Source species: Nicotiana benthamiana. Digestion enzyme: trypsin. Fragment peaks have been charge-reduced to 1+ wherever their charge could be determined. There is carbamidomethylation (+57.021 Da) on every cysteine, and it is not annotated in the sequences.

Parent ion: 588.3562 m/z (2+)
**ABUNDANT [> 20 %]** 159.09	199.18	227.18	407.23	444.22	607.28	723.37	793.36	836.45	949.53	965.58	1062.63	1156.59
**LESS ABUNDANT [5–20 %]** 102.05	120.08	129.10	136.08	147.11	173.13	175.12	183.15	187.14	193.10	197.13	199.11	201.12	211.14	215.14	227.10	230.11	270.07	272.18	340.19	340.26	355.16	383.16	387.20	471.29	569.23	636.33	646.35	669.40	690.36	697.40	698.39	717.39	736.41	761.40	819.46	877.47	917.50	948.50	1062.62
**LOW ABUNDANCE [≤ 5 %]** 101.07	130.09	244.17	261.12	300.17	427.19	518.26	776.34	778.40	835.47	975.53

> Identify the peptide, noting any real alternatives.
LLIISTQPYK
Certainty: 0.99

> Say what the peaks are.
y1 (147.11) | y3 (407.23) | y5 (636.33) | y6 (723.37) | y7 (836.45) | y8 (949.53) | y9 (1062.62) | b2 (227.18) | b3 (340.26) | y1-H2O (129.10) | y1-NH3 (130.09) | y4-NH3 (518.26) | a2 (199.18) | int IS-CO (173.13) | int IS (201.12) | int TQ (230.11) | int PY (261.12) | imm Q (101.07) | imm Y (136.08)

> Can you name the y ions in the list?
y1, y3, y5, y6, y7, y8 and y9.

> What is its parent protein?
RuvB-like helicase (LOC104234105, A0A1U7XG37, Nicotiana sylvestris), residues 351 to 360 (other genes whose proteins hold it: 1).